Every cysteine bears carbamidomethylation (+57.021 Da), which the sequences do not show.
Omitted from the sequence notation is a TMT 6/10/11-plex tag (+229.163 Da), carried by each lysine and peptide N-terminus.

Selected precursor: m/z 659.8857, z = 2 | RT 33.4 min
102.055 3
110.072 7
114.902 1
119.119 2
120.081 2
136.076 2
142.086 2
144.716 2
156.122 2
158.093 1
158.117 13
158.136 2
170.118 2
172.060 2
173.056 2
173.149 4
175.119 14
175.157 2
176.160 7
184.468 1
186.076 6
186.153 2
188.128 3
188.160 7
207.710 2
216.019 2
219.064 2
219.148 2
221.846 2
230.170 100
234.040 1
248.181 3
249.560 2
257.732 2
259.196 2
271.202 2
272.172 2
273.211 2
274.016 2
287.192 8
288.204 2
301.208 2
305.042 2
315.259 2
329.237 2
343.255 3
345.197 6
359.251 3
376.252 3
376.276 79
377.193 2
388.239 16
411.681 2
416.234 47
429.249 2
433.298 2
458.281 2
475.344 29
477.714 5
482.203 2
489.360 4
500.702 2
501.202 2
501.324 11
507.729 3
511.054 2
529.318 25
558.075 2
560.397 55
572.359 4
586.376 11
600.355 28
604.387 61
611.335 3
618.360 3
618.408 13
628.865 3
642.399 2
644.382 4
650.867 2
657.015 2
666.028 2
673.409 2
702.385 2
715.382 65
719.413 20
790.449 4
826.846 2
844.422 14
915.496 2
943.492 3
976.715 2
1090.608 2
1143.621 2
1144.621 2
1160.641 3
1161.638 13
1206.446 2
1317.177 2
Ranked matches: {"GELAN[Deamidated]EVK": "near certain"}
Modifications: deamidation on N5
Matched intensity: 65%
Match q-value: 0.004
Taxon: Mus musculus
Neutral mass: 1317.757 Da
Fragment assignments: 376.276 y1 | 475.344 y2 | 604.387 y3 | 719.413 y4 | 790.449 y5 | 287.192 b1 | 416.234 b2 | 529.318 b3 | 600.355 b4 | 715.382 b5 | 844.422 b6 | 943.492 b7 | 359.251 y1-NH3 | 586.376 y3-H2O | 702.385 y4-NH3 | 259.196 a1 | 388.239 a2 | 501.324 a3 | 572.359 a4 | 915.496 a7 | 102.055 imm E | 230.170 intact tag

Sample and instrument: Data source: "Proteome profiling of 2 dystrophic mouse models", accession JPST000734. The sample was taken from Mus musculus. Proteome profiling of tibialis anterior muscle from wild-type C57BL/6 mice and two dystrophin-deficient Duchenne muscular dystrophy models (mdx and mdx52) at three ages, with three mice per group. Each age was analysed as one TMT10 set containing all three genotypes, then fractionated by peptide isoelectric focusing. Experimental condition: strain: C57BL/6 background; material: tibialis anterior muscle; health: mixed: healthy and Duchenne muscular dystrophy models; time: 16 weeks of age; multiplexed genotypes: wild type, mdx, mdx52 (3 mice each); fraction: IEF fraction 16. Enzymatic digestion was performed using trypsin. The instrument was Q Exactive, and the fragmentation method was HCD.